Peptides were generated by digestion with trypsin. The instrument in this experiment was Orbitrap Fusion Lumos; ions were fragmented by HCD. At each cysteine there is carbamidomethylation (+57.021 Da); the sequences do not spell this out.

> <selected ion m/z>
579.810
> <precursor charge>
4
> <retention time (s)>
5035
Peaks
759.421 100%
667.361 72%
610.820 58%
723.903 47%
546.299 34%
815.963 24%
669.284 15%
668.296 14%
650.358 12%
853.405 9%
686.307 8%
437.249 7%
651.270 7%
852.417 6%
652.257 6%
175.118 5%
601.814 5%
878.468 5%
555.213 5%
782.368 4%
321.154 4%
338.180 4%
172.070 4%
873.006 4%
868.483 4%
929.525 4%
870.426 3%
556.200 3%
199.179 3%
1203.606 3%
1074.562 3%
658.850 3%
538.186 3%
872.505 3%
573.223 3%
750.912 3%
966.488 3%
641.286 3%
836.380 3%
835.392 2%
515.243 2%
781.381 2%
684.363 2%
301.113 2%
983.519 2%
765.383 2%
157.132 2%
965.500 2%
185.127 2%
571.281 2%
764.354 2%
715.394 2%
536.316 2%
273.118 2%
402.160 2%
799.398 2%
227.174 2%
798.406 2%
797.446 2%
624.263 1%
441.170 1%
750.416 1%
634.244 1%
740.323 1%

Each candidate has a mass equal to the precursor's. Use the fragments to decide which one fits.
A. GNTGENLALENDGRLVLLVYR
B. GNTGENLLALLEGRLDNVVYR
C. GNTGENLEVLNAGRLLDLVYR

Answer B: GNTGENLLALLEGRLDNVVYR. For the b and y ions, the match counts are 12 for A, 22 for B and 10 for C.

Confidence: confident, 99%
Fragment ions:
* 157.13 = internal-LA-CO
* 172.07 = b2
* 175.12 = y1
* 185.13 = internal-LA
* 199.18 = internal-LL-CO
* 227.17 = internal-LL
* 273.12 = b3
* 301.11 = internal-GEN
* 321.15 = y2-NH3
* 338.18 = y2
* 402.16 = internal-NTGE
* 437.25 = y3
* 441.17 = b5-H2O
* 536.32 = y4
* 546.30 = y9²⁺
* 555.21 = b6-H2O
* 556.20 = b6-NH3
* 573.22 = b6
* 601.81 = y10-H2O²⁺
* 610.82 = y10²⁺
* 650.36 = y5
* 658.85 = y11-NH3²⁺
* 667.36 = y11²⁺
* 668.30 = b7-H2O
* 669.28 = b7-NH3
* 686.31 = b7
* 715.39 = y12-NH3²⁺
* 723.90 = y12²⁺
* 750.42 = y13-H2O²⁺
* 750.91 = y13-NH3²⁺
* 759.42 = y13²⁺
* 765.38 = y6
* 781.38 = b8-H2O
* 782.37 = b8-NH3
* 799.40 = b8
* 815.96 = y14²⁺
* 852.42 = b9-H2O
* 853.41 = b9-NH3
* 870.43 = b9
* 872.51 = y15²⁺
* 873.01 = y15²⁺ isotope
* 878.47 = y7
* 929.53 = y16²⁺
* 965.50 = b10-H2O
* 966.49 = b10-NH3
* 983.52 = b10
* 1074.56 = y9-NH3
* 1203.61 = y10-NH3